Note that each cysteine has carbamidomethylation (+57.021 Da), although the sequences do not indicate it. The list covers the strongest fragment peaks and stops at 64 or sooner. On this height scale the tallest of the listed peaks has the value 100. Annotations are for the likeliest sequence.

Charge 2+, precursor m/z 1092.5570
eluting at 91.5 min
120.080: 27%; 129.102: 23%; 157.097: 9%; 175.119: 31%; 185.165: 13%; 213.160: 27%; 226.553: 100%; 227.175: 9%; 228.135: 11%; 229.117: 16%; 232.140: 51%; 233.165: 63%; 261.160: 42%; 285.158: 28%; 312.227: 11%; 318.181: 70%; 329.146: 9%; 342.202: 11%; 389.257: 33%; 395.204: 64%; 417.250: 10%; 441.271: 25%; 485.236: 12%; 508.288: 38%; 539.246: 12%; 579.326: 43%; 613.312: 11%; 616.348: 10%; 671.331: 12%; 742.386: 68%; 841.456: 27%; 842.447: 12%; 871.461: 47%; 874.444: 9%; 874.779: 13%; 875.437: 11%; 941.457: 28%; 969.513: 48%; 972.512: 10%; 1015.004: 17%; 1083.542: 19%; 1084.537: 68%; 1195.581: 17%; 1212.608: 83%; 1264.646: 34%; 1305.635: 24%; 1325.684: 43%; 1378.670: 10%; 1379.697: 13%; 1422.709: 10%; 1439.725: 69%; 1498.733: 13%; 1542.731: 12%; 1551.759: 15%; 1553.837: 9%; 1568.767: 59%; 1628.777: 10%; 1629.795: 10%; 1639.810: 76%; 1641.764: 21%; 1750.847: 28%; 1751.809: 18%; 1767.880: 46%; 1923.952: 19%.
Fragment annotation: 120.080 (imm F); 129.102 (internal GV-CO); 157.097 (internal GV); 175.119 (y1); 228.135 (internal VQ); 232.140 (y2); 233.165 (a2); 261.160 (b2); 285.158 (internal GVQ); 318.181 (b3); 329.146 (internal QAE); 389.257 (a4); 395.204 (y3); 417.250 (b4); 485.236 (internal ENLQ); 508.288 (y4); 579.326 (y5); 616.348 (b6); 742.386 (y6); 841.456 (y7); 875.437 (y15-H2O++); 969.513 (y8); 972.512 (b9); 1083.542 (p-H2O++); 1084.537 (y9); 1195.581 (y10-NH3); 1212.608 (y10); 1325.684 (y11); 1422.709 (y12-NH3); 1439.725 (y12); 1551.759 (y13-NH3); 1568.767 (y13); 1639.810 (y14); 1750.847 (y15-NH3); 1767.880 (y15); 1923.952 (y17)
Likeliest peptide: FIGVQAENLQDQVYALYGR - very strong, 99%
Modified residues: none
Chemical formula: C99H150N26O30
Calculated mass: 2183.1011 Da
Precursor mass error: -0.8 ppm
Bonds covered: 17 of 18
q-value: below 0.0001
Taxon: Fervidobacterium pennivorans
Neutral mass: 2183.099 Da
Order not fixed by the main ion series: F1-I2

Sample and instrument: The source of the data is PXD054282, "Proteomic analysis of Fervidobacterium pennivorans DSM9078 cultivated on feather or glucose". Organism: Fervidobacterium pennivorans DSM 9078. The protease here was trypsin. Spectrometer: Orbitrap Exploris 480.